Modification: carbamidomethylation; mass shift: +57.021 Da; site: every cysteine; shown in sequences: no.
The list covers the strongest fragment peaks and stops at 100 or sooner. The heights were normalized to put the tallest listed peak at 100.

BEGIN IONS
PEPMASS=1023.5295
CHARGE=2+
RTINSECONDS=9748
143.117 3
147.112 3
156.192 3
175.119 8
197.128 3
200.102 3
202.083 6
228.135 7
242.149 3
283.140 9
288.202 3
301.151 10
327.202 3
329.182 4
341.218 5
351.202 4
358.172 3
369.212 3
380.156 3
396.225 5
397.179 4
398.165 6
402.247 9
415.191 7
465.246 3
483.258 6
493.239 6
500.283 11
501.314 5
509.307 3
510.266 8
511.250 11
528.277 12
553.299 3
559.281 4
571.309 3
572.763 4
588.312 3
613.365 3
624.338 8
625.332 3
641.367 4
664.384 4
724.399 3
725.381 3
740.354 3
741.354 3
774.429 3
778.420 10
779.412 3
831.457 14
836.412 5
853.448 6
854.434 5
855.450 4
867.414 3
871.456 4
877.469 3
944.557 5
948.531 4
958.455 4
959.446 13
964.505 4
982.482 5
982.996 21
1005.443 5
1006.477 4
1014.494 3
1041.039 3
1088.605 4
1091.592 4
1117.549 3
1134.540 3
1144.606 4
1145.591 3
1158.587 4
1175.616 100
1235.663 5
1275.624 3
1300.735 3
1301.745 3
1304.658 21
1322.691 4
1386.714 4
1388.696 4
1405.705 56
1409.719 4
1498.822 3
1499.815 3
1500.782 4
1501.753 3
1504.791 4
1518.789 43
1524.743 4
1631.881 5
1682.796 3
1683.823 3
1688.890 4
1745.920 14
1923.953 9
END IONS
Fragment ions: 175.119 (y1 +R); 288.202 (y2 +L); 402.247 (y3 +N); 501.314 (y4 +V); 664.384 (y5 +Y); 778.420 (y6 +N); 1175.616 (y10); 588.312 (y10^2); 1304.658 (y11 +E); 1405.705 (y12 +T); 1518.789 (y13 +I); 1631.881 (y14 +I); 1688.890 (y15 +G); 1745.920 (y16 +G); 202.083 (b2 +NS); 301.151 (b3 +V); 358.172 (b4 +G); 415.191 (b5 +G); 528.277 (b6 +I); 641.367 (b7 +I); 871.456 (b9 +TE); 1158.587 (y10-17); 1500.782 (y13-18); 1501.753 (y13-17); 283.140 (b3-18); 397.179 (b5-18); 398.165 (b5-17); 510.266 (b6-18); 511.250 (b6-17); 624.338 (b7-17); 724.399 (b8-18); 725.381 (b8-17); 853.448 (b9-18); 854.434 (b9-17); 500.283 (a6); 613.365 (a7); 228.135 (int(NL)); 327.202 (int(VNL)); 341.218 (int(GGII))
Peptide call: NSVGGIITEPNSVNYVNLR
Estimated probability: 0.99
Monoisotopic mass: 2045.0542 Da
Share of listed intensity explained: 63%
Peptide ends: one end was not made by the enzyme
Residues whose order the peaks leave open: N1-S2, P10-V13

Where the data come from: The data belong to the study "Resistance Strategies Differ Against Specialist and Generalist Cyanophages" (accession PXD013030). Conditions of this sample: organism: Synechococcus; treatment: uninfected. Digested with trypsin. Instrument and fragmentation method: Q Exactive, HCD.